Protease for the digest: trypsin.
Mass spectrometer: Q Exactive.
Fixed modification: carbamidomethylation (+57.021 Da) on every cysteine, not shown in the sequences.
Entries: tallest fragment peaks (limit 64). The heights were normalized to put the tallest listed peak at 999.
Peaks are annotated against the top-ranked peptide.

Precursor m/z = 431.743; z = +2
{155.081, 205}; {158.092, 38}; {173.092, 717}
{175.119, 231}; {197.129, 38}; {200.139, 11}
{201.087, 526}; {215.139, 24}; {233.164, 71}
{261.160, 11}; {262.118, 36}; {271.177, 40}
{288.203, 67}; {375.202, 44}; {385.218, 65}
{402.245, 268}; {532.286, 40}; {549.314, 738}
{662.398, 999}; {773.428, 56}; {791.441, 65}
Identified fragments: 158.09 (y1-NH3+) | 173.09 (a2+) | 175.12 (y1+) | 201.09 (b2+) | 233.16 (internal LF-CO) | 261.16 (internal LF) | 262.12 (internal FN) | 271.18 (y2-NH3+) | 288.20 (y2+) | 375.20 (internal LFN) | 385.22 (y3-NH3+) | 402.25 (y3+) | 532.29 (y4-NH3+) | 549.31 (y4+) | 662.40 (y5+) | 773.43 (y6-H2O+) | 791.44 (y6+)
Putative peptide: AELFNLR 99%
Mods: none | Molecular formula: C39H63N11O11 | Calculated monoisotopic mass: 861.4709 Da | Intensity explained: 93% | Bond coverage: 6 of 6 | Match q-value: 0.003 | Precursor neutral mass: 861.471 Da